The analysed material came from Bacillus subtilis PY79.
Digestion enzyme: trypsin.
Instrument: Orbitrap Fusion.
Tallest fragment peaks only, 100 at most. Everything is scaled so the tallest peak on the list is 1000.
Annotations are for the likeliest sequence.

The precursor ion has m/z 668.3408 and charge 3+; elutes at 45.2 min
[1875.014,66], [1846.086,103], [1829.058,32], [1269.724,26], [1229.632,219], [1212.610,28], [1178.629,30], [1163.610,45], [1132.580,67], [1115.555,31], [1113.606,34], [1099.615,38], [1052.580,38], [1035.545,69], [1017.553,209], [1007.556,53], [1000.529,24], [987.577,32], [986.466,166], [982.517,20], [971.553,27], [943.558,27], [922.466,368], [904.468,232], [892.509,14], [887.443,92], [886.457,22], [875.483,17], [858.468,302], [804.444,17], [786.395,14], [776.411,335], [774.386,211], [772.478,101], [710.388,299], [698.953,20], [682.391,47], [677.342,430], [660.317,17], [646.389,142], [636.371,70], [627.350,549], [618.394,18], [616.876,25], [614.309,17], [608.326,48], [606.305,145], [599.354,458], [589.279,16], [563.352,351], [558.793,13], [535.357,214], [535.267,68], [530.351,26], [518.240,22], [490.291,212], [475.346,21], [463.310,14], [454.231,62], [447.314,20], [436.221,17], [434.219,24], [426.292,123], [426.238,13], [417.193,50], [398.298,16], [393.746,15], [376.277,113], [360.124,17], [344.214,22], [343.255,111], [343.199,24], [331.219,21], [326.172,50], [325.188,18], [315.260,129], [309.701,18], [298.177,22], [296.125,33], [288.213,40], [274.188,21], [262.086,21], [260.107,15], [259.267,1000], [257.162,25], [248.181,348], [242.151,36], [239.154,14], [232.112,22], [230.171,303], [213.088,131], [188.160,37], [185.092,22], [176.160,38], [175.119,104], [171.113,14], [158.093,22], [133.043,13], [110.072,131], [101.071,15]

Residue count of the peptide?
15 amino acid residues.

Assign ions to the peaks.
175.119: y1
274.188: y2
434.219: y3
535.267: y4
606.305: y5
677.342: y6
776.411: y7
904.468: y8
1017.553: y9
1132.580: y10
1229.632: y11
343.255: b1
490.291: b2
627.350: b3
774.386: b4
436.221: b5^2+
986.466: b6
614.309: b8^2+
158.093: y1-NH3
257.162: y2-NH3
417.193: y3-NH3
518.240: y4-NH3
589.279: y5-NH3
660.317: y6-NH3
886.457: y8-H2O
887.443: y8-NH3
1000.529: y9-NH3
1115.555: y10-NH3
1212.610: y11-NH3
426.292: b2-CH4SO
563.352: b3-CH4SO
710.388: b4-CH4SO
922.466: b6-CH4SO
1035.545: b7-CH4SO
1163.610: b8-CH4SO
315.260: a1
599.354: a3
171.113: internal-VA
185.092: internal-PD-CO
213.088: internal-PD
232.112: internal-C[+57.0215]V-CO
242.151: internal-LQ
260.107: internal-C[+57.0215]V
262.086: internal-TC[+57.0215]
326.172: internal-PDL
343.199: internal-VAAT
360.124: internal-M[+15.9949]PD
454.231: internal-PDLQ
101.071: Q immonium
110.072: H immonium
133.043: C(cam) immonium
230.171: whole tag

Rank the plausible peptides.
{"[+229.1629]-IM[+15.9949]HM[+15.9949]PDLQVAATC[+57.0215]VR": "99%"}

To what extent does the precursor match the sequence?
Computed m/z 668.3406, giving +0.2 ppm error.

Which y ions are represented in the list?
y1, y2, y3, y4, y5, y6, y7, y8, y9, y10 and y11.